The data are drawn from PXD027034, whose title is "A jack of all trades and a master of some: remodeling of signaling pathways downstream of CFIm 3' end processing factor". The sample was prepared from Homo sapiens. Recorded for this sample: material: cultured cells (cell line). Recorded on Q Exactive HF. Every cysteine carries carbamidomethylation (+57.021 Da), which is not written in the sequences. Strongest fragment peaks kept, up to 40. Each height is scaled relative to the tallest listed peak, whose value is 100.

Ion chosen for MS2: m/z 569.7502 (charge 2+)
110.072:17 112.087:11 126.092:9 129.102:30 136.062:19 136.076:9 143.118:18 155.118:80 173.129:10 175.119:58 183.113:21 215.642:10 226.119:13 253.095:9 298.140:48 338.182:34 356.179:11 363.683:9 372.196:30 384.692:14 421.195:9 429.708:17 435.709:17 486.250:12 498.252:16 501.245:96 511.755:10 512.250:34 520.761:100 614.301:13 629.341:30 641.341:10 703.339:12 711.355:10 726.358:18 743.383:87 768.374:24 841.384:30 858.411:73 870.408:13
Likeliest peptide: S[Phospho]VKGGEYYR (99%)
PTMs: phosphorylation on S1; Molecular formula: C47H72N13O18P; Error: +0.2 ppm; Order not shown by the fragments: V2-E6
Peaks accounted for: 112.087 = imm(R-NH3) | 136.076 = imm(Y) | 175.119 = y1 | 338.182 = y2 | 486.250 = y8²⁺ | 501.245 = y3 | 520.761 = parent-H3PO4²⁺ | 703.339 = b7-H3PO4